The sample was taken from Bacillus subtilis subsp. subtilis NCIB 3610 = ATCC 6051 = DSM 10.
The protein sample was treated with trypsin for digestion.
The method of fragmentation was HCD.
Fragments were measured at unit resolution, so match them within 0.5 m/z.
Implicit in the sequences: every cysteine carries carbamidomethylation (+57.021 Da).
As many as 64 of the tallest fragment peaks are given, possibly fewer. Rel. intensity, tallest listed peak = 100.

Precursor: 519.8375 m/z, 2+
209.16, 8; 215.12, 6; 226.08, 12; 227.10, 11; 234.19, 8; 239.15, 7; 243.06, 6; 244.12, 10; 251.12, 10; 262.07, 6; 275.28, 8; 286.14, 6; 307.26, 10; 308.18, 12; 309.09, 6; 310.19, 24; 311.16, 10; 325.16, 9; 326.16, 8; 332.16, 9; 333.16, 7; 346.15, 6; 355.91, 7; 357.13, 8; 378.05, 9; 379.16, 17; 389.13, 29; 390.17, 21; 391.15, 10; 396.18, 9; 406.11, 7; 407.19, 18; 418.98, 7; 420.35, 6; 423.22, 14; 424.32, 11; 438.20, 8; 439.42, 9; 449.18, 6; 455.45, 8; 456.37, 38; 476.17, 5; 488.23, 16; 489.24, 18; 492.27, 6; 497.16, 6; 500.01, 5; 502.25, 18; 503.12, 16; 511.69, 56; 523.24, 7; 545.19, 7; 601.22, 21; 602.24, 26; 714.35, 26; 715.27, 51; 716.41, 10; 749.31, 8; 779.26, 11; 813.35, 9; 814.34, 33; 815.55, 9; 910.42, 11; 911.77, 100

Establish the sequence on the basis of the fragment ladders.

A neutral mass of 1037.660 Da follows from the precursor at m/z 519.8375 with charge 2+.

y series, read from the C-terminus, beginning at water plus a proton (19.018):
y(n) 332.16: +313.14 = an unassigned stretch
y(n) 389.13: +56.97 = G
y(n) 488.23: +99.10 = V
y(n) 601.22: +112.99 = L/I
y(n) 714.35: +113.13 = L/I
y(n) 813.35: +99.00 = V
y(n) 910.42: +97.07 = P
Step from the final y ion to the whole peptide (MH+): 128.25 = K/Q

b series from the N-terminal end, starting value H+ (1.007):
b2 226.08: +225.07 = a gap (could be K/Q + P, in either order)
b3 325.16: +99.08 = V
b4 438.20: +113.04 = L/I

Putting the steps together: (K/Q)PVLLVG[313.14]. This is not a full sequence. Mass does not tell L from I, so L stands for either.

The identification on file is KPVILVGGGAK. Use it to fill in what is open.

313.14 = GGAK (calculated 313.175)
Total: 1037.660 Da calculated, 1037.660 Da from the precursor.

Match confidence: almost certain, 99%
Fragment ions: 332.16 = y4; 389.13 = y5; 488.23 = y6; 601.22 = y7; 714.35 = y8; 813.35 = y9; 407.19 = y9^2+; 910.42 = y10; 226.08 = b2; 325.16 = b3; 438.20 = b4; 209.16 = b2-17; 308.18 = b3-17; 420.35 = b4-18; 511.69 = parent-17^2+